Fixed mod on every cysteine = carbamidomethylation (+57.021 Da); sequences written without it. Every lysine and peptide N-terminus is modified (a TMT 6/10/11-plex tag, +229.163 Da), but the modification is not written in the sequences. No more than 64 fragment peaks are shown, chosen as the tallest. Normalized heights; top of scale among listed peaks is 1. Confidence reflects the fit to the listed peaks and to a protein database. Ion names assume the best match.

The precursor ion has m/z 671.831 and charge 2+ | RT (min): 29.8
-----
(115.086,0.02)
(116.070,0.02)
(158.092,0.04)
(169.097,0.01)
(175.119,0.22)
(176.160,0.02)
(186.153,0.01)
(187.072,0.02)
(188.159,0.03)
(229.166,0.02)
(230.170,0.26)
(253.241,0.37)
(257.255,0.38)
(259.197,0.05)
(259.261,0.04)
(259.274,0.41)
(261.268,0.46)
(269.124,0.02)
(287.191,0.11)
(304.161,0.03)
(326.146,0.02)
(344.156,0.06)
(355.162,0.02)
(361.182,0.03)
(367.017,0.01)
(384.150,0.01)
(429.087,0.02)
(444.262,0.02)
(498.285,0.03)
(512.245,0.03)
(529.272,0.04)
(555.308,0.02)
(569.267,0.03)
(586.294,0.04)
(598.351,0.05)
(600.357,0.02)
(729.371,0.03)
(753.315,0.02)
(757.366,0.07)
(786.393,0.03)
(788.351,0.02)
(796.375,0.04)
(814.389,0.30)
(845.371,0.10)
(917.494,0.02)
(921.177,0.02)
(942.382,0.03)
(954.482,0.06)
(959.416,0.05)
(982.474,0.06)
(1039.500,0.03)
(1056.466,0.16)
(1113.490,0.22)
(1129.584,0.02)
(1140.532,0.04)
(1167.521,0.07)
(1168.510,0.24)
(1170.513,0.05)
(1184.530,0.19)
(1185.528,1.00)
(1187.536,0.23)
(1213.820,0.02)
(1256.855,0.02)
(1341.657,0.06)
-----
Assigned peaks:
mz,ion
175.119,y_1+ +R
304.161,y_2+ +E
361.182,y_3+ +G
529.272,y_5+ +PA
586.294,y_6+ +G
788.351,y_8+ +DS
845.371,y_9+ +G
959.416,y_10+ +N
1056.466,y_11+ +P
287.191,b_1+ +G
498.285,b_3+ +PN
555.308,b_4+ +G
757.366,b_6+ +DS
814.389,b_7+ +G
982.474,b_9+ +PA
1039.500,b_10+ +G
158.092,y_1-NH3+
344.156,y_3-NH3+
512.245,y_5-NH3+
569.267,y_6-NH3+
942.382,y_10-NH3+
796.375,b_7-H2O+
259.197,a_1+
729.371,a_6+
786.393,a_7+
954.482,a_9+
269.124,PNG internal
355.162,PAGE internal
384.150,PNGD internal
230.170,whole tag
Putative peptide: GPNGDSGPAGER, 0.99
Modified residues: only the fixed ones
Molecular formula: C51[13C]4H88N17[15N]O21
Bonds covered: 9 of 11
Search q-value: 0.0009
Taxon: Mytilus galloprovincialis
Neutral mass: 1341.647 Da
Residues the ladder does not order: D5-S6, P8-A9

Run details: The origin of the sample is Mytilus galloprovincialis. Recorded for this sample: run type: fraction series; material: gills; mixed conditions: control, solvent control (acetone) and TDCPP 10 µg/L at 7 and 28 days; extract: high pH reversed-phase peptide fraction; fraction: fraction 1. Digestion protease: trypsin. Instrument = LTQ Orbitrap Elite.